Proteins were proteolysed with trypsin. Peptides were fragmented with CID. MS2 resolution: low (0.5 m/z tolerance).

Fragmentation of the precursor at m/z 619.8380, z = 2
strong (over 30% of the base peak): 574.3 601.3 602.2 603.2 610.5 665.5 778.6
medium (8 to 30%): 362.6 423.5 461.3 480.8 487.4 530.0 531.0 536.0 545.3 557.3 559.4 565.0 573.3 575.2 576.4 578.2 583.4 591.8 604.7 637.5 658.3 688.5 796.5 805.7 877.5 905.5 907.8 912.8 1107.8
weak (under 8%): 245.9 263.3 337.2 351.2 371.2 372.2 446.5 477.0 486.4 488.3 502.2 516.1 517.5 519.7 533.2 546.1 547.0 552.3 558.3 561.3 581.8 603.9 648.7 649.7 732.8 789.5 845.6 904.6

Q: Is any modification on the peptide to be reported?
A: None to report.

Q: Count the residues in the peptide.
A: 11 residues long.

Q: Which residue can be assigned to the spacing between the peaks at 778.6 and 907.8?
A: A gap of 129.2 fits glutamate (E), residue mass 129.0.

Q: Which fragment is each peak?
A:
y5: 574.3
y7 +GF: 778.6
y8 +E: 907.8
b6: 665.5
b8 +LV: 877.5
b10 +TE: 1107.8
y4 or b4: 461.3
precursor-H2O++: 610.5
y5 isotope: 575.2

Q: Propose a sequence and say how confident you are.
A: {"LFAEGFLVTEI": "95%"}

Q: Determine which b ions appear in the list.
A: b6, b8 and b10.

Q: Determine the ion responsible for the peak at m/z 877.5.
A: That's b8 at m/z 877.5, in other words the first 8 residues (LFAEGFLV), charge 1+.

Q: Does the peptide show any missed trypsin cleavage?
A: Zero missed sites.